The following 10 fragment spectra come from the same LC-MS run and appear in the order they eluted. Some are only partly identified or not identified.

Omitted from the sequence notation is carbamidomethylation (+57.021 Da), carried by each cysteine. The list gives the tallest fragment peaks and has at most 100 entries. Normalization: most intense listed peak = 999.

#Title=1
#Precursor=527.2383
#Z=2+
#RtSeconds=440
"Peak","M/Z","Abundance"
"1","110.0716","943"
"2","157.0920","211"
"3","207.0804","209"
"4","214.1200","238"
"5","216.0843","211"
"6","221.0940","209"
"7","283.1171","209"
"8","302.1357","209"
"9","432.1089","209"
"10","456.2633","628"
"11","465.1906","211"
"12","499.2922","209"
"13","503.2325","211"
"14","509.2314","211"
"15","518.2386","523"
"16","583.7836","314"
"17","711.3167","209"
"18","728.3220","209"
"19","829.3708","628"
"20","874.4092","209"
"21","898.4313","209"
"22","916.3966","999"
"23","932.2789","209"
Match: no reliable match

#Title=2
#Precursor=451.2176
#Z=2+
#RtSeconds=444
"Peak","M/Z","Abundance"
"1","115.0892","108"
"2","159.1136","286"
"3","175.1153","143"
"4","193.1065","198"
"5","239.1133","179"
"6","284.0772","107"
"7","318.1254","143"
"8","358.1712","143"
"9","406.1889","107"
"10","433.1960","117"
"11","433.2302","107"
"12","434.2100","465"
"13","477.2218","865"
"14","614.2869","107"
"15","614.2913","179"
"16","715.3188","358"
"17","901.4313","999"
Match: SVTHAACR
Estimated confidence: 98%
PTMs: only the fixed ones
Theoretical neutral mass: 900.4236 Da
Bonds covered: 5 of 7
Fragment annotation: 175.1153 = y1 | 406.1889 = y3 | 477.2218 = y4 | 239.1133 = y4 2+ | 614.2869 = y5 | 715.3188 = y6 | 358.1712 = y6 2+ | 318.1254 = y2-NH3 | 159.1136 = a2 | 901.4313 = precursor

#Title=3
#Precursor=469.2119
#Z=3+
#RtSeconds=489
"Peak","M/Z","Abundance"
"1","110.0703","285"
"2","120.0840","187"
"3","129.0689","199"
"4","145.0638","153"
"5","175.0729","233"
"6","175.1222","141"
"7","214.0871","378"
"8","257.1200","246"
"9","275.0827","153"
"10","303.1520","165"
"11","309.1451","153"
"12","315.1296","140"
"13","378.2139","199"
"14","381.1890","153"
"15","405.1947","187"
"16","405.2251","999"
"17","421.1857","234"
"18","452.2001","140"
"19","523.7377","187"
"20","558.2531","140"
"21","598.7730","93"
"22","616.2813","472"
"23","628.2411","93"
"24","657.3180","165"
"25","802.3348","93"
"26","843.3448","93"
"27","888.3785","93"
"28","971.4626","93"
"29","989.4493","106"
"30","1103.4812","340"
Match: not identified

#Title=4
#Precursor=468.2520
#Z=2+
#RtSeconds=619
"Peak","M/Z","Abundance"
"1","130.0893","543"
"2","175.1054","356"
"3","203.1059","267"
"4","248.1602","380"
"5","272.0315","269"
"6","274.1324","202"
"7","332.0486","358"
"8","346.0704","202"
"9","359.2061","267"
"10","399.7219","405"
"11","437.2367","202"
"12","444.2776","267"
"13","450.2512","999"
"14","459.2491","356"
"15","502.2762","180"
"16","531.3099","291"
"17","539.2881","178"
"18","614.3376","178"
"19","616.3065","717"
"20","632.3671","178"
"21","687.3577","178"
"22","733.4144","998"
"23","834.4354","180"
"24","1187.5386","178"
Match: unassigned

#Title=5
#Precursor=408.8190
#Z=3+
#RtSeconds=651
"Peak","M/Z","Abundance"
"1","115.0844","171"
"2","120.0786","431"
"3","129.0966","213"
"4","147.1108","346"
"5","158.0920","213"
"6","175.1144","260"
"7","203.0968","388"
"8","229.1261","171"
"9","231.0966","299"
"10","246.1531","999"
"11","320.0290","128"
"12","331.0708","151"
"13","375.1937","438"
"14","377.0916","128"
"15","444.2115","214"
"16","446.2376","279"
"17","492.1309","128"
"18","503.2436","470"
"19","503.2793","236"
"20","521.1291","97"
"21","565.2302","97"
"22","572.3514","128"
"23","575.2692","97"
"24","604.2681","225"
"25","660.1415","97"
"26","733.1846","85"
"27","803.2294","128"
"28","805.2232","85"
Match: no reliable match

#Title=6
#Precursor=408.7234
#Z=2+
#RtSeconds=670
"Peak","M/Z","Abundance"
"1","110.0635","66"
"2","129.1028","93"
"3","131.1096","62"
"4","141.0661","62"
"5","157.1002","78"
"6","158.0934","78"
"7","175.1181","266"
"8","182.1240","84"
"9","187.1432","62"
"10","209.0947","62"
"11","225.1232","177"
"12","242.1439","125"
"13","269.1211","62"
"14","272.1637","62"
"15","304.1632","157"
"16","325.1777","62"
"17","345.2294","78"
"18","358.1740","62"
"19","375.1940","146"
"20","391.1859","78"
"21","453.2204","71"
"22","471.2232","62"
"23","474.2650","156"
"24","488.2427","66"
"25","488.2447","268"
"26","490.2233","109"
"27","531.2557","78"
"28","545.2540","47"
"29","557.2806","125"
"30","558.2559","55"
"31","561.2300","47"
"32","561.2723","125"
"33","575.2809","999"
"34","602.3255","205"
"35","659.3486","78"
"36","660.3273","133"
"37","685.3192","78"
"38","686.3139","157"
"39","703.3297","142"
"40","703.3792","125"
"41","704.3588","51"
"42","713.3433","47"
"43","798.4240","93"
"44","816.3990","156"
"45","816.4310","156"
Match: unknown

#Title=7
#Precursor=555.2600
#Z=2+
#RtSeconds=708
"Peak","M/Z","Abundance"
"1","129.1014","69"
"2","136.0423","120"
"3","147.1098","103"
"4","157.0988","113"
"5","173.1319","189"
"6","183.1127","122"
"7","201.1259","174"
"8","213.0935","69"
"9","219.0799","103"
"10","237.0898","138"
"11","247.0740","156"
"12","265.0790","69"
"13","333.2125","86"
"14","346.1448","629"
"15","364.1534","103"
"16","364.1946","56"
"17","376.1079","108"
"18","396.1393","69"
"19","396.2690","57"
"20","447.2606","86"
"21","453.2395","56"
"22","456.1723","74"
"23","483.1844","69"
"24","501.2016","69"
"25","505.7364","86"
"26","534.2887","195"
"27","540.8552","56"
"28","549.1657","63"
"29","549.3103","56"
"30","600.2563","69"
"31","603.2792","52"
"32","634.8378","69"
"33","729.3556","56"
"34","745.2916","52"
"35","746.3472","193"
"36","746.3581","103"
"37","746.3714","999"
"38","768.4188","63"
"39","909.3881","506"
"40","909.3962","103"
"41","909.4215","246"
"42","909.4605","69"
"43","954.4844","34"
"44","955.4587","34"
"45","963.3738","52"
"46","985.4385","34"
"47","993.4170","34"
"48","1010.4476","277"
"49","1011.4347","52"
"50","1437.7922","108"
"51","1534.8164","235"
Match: no peptide assigned

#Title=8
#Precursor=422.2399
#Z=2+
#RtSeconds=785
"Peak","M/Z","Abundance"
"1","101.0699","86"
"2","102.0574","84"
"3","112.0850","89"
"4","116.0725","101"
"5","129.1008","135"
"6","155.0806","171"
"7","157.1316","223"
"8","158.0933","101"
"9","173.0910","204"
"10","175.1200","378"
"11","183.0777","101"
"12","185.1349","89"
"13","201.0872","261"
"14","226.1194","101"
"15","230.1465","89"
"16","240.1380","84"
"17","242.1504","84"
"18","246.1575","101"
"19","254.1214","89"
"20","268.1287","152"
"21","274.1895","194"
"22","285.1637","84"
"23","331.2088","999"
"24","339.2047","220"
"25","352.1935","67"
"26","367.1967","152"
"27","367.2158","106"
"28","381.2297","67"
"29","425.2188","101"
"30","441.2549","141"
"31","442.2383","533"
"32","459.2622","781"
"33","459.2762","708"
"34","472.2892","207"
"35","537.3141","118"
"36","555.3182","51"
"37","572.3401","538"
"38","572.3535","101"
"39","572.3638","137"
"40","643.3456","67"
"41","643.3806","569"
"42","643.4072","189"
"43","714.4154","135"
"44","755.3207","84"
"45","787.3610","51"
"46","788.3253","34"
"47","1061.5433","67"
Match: EAALQGVR
Estimated confidence: 90%
PTMs: none
Theoretical neutral mass: 842.4610 Da
Bonds covered: 7 of 7
Fragment annotation: 175.1200 = y1 | 274.1895 = y2 | 331.2088 = y3 | 459.2622 = y4 | 230.1465 = y4 2+ | 572.3535 = y5 | 643.3806 = y6 | 714.4154 = y7 | 201.0872 = b2 | 158.0933 = y1-NH3 | 441.2549 = y4-H2O | 442.2383 = y4-NH3 | 555.3182 = y5-NH3 | 183.0777 = b2-H2O | 254.1214 = b3-H2O | 367.1967 = b4-H2O | 102.0574 = a1 | 173.0910 = a2 | 242.1504 = LQ internal | 101.0699 = Imm-Q | 112.0850 = Imm-R-NH3

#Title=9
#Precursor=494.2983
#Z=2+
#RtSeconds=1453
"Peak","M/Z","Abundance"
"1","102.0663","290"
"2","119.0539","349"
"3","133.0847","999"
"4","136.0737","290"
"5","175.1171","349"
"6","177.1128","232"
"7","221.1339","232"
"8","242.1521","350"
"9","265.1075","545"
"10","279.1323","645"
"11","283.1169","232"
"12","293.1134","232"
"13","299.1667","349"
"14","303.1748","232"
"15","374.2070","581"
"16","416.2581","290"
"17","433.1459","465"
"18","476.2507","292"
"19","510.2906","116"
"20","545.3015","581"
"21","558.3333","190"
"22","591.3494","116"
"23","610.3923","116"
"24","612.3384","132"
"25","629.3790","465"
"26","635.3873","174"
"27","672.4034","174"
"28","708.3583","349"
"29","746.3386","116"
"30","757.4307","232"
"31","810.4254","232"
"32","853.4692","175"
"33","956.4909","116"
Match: none found

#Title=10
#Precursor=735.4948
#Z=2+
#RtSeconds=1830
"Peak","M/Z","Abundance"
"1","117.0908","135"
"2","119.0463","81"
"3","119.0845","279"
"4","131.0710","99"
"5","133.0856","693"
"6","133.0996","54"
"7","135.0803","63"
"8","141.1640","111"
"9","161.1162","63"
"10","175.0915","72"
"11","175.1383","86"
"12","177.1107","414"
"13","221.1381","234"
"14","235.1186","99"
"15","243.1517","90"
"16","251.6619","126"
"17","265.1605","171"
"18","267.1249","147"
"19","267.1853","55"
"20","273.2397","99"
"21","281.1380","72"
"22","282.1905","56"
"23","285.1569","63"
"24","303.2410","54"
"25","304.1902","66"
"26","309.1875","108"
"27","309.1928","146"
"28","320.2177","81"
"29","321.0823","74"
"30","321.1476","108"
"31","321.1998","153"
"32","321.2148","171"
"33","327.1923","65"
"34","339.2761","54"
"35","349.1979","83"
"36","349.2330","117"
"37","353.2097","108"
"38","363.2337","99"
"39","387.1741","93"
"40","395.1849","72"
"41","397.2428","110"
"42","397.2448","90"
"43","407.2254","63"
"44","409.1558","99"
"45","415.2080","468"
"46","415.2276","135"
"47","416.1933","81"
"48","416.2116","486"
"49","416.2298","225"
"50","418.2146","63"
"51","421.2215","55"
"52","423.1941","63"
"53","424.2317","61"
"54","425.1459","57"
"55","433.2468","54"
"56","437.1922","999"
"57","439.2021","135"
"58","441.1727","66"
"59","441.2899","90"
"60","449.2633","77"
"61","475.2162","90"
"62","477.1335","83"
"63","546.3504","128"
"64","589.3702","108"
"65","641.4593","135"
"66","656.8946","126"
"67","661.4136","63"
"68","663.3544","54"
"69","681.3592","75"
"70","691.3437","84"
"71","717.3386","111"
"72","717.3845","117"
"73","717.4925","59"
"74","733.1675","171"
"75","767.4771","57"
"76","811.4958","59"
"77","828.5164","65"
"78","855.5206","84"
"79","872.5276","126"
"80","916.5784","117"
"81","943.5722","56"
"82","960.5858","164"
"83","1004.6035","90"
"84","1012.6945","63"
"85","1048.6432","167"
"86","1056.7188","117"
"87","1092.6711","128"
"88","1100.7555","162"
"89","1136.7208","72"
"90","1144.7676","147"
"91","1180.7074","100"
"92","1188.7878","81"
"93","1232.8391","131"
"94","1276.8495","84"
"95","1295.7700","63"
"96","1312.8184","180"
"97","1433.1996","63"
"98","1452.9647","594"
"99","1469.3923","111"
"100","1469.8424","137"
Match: no peptide assigned

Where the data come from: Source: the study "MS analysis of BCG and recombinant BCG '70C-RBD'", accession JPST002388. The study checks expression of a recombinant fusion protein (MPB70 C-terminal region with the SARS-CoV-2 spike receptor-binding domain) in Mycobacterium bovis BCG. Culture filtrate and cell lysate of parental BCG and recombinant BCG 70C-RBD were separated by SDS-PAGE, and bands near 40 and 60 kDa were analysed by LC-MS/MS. The sample: organism: Mycobacterium bovis BCG; medium: Sauton medium; extract: SDS-PAGE gel band, in-gel trypsin digest. Protease used: trypsin. The instrument was TripleTOF 5600.